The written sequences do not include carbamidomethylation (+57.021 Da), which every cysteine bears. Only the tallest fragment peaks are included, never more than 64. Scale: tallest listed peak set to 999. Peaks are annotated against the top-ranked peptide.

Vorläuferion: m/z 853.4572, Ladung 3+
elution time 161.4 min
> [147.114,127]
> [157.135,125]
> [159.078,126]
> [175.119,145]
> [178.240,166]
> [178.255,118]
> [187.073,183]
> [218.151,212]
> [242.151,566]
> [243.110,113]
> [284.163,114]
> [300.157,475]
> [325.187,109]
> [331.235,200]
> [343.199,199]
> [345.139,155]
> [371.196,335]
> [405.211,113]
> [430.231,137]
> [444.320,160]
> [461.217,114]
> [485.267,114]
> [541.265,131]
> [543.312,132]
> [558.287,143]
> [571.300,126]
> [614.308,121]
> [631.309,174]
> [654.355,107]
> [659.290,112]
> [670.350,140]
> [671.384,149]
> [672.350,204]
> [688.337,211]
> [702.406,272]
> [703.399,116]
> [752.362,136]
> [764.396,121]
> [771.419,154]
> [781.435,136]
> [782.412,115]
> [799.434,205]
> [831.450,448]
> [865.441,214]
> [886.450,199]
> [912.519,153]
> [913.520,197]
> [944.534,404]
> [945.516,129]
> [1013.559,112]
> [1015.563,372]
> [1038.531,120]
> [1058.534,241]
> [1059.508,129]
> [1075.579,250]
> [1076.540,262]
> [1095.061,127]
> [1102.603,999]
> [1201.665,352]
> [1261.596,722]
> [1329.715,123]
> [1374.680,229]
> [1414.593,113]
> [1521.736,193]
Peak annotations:
147.114	y1
218.151	y2
331.235	y3
444.320	y4
702.406	y6
831.450	y7
944.534	y8
1015.563	y9
1102.603	y10
1201.665	y11
242.151	b2
343.199	b3
430.231	b4
543.312	b5
799.434	b7
912.519	b8
1013.559	b9
764.396	y14-H2O 2+
325.187	b3-H2O
782.412	b7-NH3
159.078	int(SA)
345.139	int(SEQ)
Putative peptide: IQTSLQQLTSEQVSALEEELLAK 99%
Modifications: none; Molecular formula: C110H188N28O41; Calculated monoisotopic mass: 2557.3487 Da; Mass error: +0.4 ppm; Share of listed intensity explained: 43%; From protein: Glycine--tRNA ligase (gars-1, Q10039); Protein positions: 525-547; Organism: Caenorhabditis elegans; Observed mass: 2557.350 Da

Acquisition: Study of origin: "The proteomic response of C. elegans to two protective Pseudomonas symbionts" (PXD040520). The material is from Caenorhabditis elegans. About 1,500 worms per replicate were lysed with SDS/guanidinium buffer, sonicated with glass beads, reduced, alkylated and digested by SP3. Label-free DDA HCD nanoLC-MS/MS used a 2 h gradient on a 50 cm C18 column with an Orbitrap Fusion Lumos. The protease here was trypsin. The measurements used Orbitrap Fusion Lumos as the mass spectrometer and HCD for fragmentation.